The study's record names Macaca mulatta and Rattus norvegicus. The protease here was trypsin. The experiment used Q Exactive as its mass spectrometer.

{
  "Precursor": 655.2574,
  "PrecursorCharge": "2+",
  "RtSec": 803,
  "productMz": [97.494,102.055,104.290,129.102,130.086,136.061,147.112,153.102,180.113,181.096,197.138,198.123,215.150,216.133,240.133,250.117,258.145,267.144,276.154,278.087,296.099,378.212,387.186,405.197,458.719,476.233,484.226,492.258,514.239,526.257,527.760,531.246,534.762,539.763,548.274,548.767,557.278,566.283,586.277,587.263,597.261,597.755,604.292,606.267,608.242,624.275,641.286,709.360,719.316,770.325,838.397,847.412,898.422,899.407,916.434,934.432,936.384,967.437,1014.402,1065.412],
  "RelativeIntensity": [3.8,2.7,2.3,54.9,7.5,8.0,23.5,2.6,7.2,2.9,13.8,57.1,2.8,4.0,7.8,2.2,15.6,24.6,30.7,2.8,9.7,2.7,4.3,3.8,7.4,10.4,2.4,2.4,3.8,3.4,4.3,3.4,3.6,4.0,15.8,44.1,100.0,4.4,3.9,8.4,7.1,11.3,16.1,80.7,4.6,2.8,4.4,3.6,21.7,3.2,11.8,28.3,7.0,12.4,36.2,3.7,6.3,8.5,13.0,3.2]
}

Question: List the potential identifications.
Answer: S(+79.97)KS(+79.97)KDQAEEK
Posterior probability: 99%

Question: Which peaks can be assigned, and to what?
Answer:
102.055: imm E
129.102: y1-18
130.086: y1-17
147.112: y1
198.123: b2-98
258.145: y2-18
276.154: y2
278.087: b2-18
296.099: b2
387.186: y3-18
405.197: y3
458.719: y8-98^2
476.233: y4
586.277: y5-18
587.263: y5-17
604.292: y5
606.267: precursor-98^2
608.242: b5-98
719.316: y6
847.412: y7
916.434: y8-98
936.384: b8-98
1014.402: y8
1065.412: b9-98